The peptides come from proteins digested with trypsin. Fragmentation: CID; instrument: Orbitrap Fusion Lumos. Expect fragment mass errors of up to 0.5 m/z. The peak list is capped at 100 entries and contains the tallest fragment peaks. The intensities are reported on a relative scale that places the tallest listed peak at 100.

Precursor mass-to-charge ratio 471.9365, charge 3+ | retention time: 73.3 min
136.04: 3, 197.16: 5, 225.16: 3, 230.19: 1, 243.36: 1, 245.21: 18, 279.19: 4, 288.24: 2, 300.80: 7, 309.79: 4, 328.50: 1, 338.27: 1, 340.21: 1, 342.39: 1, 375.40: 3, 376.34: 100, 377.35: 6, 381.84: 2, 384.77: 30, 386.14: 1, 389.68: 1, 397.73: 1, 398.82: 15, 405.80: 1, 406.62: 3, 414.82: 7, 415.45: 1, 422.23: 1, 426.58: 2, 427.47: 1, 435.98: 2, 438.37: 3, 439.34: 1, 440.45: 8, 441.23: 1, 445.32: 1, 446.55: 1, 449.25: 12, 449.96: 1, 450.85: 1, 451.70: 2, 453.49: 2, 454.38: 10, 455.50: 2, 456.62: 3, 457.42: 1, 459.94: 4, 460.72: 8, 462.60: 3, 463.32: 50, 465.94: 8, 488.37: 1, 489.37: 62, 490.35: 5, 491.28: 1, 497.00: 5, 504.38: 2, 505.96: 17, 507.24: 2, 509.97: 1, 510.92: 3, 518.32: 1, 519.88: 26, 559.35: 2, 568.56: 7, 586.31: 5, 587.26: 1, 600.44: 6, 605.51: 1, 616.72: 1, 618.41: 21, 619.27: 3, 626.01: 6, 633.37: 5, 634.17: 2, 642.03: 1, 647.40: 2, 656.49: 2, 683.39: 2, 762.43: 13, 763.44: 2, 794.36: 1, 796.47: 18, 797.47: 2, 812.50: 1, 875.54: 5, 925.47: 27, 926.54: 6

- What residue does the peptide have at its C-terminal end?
  Lysine, symbol K.

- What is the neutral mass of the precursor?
  It comes to 1412.788 Da, via (m/z − 1.00728) × 3.

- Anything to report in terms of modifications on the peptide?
  Yes, the peptide is modified: a TMT 6/10/11-plex tag on K10.

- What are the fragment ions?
  376.34 is y1+, 489.37 is y2+, 463.32 is b8++, 925.47 is b8+, 519.88 is b9++, 618.41 is y3+, 245.21 is y2++, 796.47 is b7+, 398.82 is b7++, 454.38 is b8-H2O++, 568.56 is y8++, 414.82 is y5++, 600.44 is y3-H2O+, 626.01 is y9++, 926.54 is b8+ 13C, 377.35 is y1+ 13C, 586.31 is b5+, 490.35 is y2+ 13C, 309.79 is y3++, 279.19 is b2+, 619.27 is y3+ 13C, 797.47 is b7+ 13C, 683.39 is b6+, 587.26 is b5+ 13C

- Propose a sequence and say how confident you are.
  {"YDGHLPIEIK[TMT6plex]": "very high, 99%"}